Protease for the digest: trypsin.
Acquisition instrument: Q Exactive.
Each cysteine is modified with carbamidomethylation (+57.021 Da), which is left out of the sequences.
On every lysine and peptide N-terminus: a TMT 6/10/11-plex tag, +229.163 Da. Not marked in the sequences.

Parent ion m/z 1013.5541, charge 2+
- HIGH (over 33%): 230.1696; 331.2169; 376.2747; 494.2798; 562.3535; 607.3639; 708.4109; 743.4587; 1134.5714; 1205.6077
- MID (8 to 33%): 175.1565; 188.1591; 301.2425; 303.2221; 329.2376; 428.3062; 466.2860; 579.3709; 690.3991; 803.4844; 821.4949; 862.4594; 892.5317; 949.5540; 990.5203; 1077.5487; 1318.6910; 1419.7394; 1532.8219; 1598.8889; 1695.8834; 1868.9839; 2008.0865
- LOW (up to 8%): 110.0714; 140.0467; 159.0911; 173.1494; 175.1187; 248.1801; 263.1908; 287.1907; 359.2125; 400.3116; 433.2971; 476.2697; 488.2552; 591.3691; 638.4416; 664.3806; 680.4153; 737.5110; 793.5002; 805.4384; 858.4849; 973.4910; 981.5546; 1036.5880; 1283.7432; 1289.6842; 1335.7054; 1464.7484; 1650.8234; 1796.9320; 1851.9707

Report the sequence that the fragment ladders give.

For the precursor at m/z 1013.5541 in charge state 2+, the neutral mass is 2025.094 Da.

y ladder as read from the C-terminus, with water plus a proton (19.018) as the base:
y1 376.2747: +357.2569 = K(+229.16)
y2 562.3535: +186.0788 = W
y4 805.4384: +243.0849 = tentatively D + Q, or E + N, or G + W, order unknown
y5 862.4594: +57.0210 = G
y6 990.5203: +128.0609 = Q
y7 1077.5487: +87.0284 = S
y8 1134.5714: +57.0227 = G
y9 1205.6077: +71.0363 = A
y10 1318.6910: +113.0833 = L/I
y11 1419.7394: +101.0484 = T
y12 1532.8219: +113.0825 = L/I
y13 1695.8834: +163.0615 = Y
From the last y ion to the whole peptide (MH+): 330.22 = T with the terminal +229.16

b ions in order from the N-terminus, measured from a proton (1.007):
b1 331.2169: +330.2096 = T with the terminal +229.16
b2 494.2798: +163.0629 = Y
b3 607.3639: +113.0841 = L/I
b4 708.4109: +101.0470 = T
b5 821.4949: +113.0840 = L/I
b6 892.5317: +71.0368 = A
b7 949.5540: +57.0223 = G
b8 1036.5880: +87.0340 = S
b(n) 1335.7054: +299.1174 = a gap (residues unknown)
b(n) 1464.7484: +129.0430 = E
b(n) 1650.8234: +186.0750 = W
The whole peptide (MH+ - H2O) lies 357.27 above the last b ion, matching K(+229.16)

Given the precursor mass, the b ion at 1335.7054 and the y ion at 805.4384 break bonds that are 114.04 apart: N

Peptide matched to the spectrum: TYLTLAGSQGNEWK, computed mass 2025.094 Da. The ladders do not distinguish L from I.

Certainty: secure
Peak annotations: y1 (376.27) | y2 (562.35) | y4 (805.44) | y5 (862.46) | y6 (990.52) | y7 (1077.55) | y8 (1134.57) | y9 (1205.61) | y10 (1318.69) | y11 (1419.74) | y12 (1532.82) | y13 (1695.88) | b1 (331.22) | b2 (494.28) | b3 (607.36) | b4 (708.41) | b5 (821.49) | b6 (892.53) | b7 (949.55) | b8 (1036.59) | b11 (1335.71) | b12 (1464.75) | b13 (1650.82) | y6-NH3 (973.49) | b2-H2O (476.27) | b4-H2O (690.40) | b5-H2O (803.48) | a1 (303.22) | a2 (466.29) | a3 (579.37) | a4 (680.42) | a5 (793.50) | imm(W) (159.09) | intact tag (230.17)